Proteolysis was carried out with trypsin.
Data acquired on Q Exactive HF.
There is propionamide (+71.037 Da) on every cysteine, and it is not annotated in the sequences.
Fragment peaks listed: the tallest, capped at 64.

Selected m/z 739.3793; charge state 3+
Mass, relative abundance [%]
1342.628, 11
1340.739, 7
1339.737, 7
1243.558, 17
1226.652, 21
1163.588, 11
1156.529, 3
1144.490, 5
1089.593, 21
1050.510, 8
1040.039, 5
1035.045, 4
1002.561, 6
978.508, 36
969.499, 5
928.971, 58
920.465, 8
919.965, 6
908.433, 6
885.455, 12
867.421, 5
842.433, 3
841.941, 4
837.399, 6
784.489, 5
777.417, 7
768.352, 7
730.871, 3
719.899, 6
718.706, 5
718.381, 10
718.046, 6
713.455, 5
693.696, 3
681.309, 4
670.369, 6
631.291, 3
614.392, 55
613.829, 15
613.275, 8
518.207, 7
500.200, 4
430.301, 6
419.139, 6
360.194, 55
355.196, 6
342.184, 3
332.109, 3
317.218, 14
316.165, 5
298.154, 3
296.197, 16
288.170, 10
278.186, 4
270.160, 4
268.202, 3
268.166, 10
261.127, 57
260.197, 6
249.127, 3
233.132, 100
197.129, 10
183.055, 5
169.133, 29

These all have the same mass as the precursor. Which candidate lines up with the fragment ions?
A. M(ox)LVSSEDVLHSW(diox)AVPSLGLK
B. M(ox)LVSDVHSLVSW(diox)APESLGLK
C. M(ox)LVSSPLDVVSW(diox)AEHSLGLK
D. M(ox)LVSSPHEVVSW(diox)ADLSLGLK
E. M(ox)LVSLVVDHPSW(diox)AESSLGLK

M(ox)LVSSEDVLHSW(diox)AVPSLGLK, choice A. b and y ion matches: 21 for A, 9 for B, 10 for C, 10 for D and 9 for E.

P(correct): 0.90
Peak annotations:
197.13,b2-CH4SO
233.13,a2
260.20,y2
261.13,b2
268.17,internal-AVP
296.20,b3-CH4SO
317.22,y3
332.11,internal-SED
342.18,b3-H2O
355.20,internal-AVPS
360.19,b3
419.14,internal-SSED
430.30,y4
613.83,y11^2
614.39,y6
670.37,y12^2
713.46,y7
718.05,parent-CH4SO^3
718.38,parent-CH4SO^3 iso1
719.90,y13^2
777.42,y14^2
784.49,y8
841.94,y15^2
885.46,y16^2
919.97,y17-H2O^2
920.47,y17-NH3^2
928.97,y17^2
969.50,y18-H2O^2
978.51,y18^2
1002.56,y9
1035.05,y19^2
1089.59,y10
1226.65,y11
1339.74,y12
1340.74,y12 iso1